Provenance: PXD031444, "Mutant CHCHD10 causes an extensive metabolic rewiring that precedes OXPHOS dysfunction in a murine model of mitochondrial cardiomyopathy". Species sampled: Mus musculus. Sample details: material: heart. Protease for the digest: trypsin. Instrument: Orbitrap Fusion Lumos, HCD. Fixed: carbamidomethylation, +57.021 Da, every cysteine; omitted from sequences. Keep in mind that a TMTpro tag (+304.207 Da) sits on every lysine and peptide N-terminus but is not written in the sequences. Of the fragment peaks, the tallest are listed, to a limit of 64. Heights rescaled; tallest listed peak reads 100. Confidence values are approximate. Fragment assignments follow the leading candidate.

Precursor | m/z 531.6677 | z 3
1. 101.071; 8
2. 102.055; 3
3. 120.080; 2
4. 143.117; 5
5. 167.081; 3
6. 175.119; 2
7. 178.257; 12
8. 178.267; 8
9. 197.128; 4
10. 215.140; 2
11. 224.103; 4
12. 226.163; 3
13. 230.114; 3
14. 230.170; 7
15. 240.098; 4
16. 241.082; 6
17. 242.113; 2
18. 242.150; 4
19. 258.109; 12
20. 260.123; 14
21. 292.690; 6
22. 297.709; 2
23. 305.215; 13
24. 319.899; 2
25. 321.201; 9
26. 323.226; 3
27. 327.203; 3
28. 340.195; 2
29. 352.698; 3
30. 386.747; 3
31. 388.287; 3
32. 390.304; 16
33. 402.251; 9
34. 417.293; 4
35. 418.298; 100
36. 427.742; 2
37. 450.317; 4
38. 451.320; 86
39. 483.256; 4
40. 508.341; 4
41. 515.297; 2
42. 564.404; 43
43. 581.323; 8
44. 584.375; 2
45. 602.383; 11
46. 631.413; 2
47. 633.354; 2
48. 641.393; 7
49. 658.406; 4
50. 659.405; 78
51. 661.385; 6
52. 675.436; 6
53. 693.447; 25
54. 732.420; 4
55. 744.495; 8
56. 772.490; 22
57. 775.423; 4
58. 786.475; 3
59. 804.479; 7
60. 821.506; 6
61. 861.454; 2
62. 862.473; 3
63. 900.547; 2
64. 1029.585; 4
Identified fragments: y1 +K (451.320), y1^2+ (226.163), y2 +L (564.404), y3 +E (693.447), y4 +Q (821.506), b1 +I (418.298), b3 +PS (602.383), b4 +G (659.405), b5 +L (772.490), b6 +Q (900.547), b7 +E (1029.585), y3-H2O (675.436), y4-NH3 (804.479), y4-H2O^2+ (402.251), b3-H2O (584.375), b4-H2O (641.393), a1 (390.304), a4 (631.413), a5 (744.495), int(PSG-H2O) (224.103), int(QE-CO) (230.114), int(QE-H2O) (240.098), int(PSG) (242.113), int(LQ) (242.150), int(QE) (258.109), int(PSGLQ) (483.256), imm Q (101.071), imm E (102.055), cleaved tag (305.215)
Best hit: IPSGLQELK
Confidence in the match: firm, 99%
Mods: only the fixed ones
Elemental formula: C60[13C]14H127N13[15N]4O20
Monoisotopic mass: 1591.9794 Da
Mass error: +1.1 ppm
Explained intensity: 76%
Bond coverage: 7 of 8
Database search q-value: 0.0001
Source protein: Asporin (Aspn, Q99MQ4)
Position in protein: 297-305
Precursor neutral mass: 1591.981 Da
Order not shown by the fragments: P2-S3